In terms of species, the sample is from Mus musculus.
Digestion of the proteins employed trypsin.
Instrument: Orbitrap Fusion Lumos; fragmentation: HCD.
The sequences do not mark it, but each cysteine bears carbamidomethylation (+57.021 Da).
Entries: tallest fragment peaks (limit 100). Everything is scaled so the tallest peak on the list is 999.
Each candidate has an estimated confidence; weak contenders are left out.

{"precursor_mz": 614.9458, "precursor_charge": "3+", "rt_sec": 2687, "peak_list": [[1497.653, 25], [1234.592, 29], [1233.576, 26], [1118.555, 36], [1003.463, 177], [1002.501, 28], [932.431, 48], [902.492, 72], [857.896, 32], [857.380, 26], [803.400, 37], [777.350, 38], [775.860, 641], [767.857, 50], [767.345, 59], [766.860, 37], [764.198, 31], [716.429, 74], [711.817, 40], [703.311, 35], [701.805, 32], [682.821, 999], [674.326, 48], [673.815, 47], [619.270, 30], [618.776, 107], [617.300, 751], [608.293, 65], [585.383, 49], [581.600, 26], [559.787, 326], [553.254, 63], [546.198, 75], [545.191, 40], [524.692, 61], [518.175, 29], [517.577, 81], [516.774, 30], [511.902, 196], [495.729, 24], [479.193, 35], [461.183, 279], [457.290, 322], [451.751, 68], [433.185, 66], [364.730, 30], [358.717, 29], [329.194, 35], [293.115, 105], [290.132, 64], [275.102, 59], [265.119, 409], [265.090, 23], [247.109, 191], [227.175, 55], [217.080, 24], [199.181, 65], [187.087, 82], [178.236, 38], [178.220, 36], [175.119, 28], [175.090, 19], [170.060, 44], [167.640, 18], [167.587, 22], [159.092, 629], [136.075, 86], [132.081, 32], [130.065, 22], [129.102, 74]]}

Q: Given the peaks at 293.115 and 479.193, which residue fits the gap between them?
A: Spacing 186.078 -> tryptophan (W), residue mass 186.079.

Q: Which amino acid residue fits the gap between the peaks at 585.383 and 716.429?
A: The gap is 131.046, which matches methionine (M), residue mass 131.040.

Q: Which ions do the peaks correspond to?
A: [(129.102, "y1-H2O"), (136.075, "immonium Y"), (159.092, "immonium W"), (217.080, "internal-SE"), (265.119, "a2"), (275.102, "b2-H2O"), (293.115, "b2"), (358.717, "y6^2+"), (451.751, "y8^2+"), (457.290, "y4"), (461.183, "b3-H2O"), (479.193, "b3"), (517.577, "y13^3+"), (559.787, "y10^2+"), (585.383, "y5"), (608.293, "y11-H2O^2+"), (617.300, "y11^2+"), (673.815, "y12-H2O^2+"), (682.821, "y12^2+"), (716.429, "y6"), (766.860, "y13-H2O^2+"), (767.345, "y13-NH3^2+"), (775.860, "y13^2+"), (902.492, "y8"), (1118.555, "y10")]

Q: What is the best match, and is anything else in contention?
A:
1. EYWMDSEGEMKPGRK (confidence 0.99)